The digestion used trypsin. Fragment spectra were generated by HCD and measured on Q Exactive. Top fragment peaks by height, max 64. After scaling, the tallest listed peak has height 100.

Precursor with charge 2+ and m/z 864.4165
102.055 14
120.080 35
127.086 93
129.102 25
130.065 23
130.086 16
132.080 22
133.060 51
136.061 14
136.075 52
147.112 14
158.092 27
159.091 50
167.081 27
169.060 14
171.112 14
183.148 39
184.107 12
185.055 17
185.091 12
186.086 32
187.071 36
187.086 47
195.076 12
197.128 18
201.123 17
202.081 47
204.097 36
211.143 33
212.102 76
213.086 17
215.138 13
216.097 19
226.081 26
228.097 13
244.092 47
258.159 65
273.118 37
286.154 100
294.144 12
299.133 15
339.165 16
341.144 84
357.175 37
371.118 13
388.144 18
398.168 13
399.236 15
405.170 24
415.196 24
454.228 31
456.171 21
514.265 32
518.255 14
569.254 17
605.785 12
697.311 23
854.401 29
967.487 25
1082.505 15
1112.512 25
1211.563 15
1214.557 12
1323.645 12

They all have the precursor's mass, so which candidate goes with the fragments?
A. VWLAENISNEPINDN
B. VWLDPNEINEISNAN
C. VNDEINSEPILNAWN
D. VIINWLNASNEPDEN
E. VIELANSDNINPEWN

B
Matches among the b and y ions: 3 for A, 11 for B, 1 for C, 1 for D and 1 for E.

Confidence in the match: 0.99
Peak identities: 286.154 b2; 341.144 PNE internal; 258.159 a2; 133.060 y1; 159.091 Imm-W; 357.175 NEI internal; 273.118 SNA internal; 187.071 y2-NH3; 204.097 y2; 514.265 b4; 186.086 y2-H2O; 454.228 PNEI internal; 854.401 b7; 967.487 b8; 405.170 y4; 415.196 WLD internal; 697.311 PNEINE internal; 456.171 DPNE internal; 388.144 y4-NH3; 339.165 NEI-H2O internal; 399.236 b3; 518.255 y5; 102.055 Imm-E; 1214.557 y11; 1323.645 b11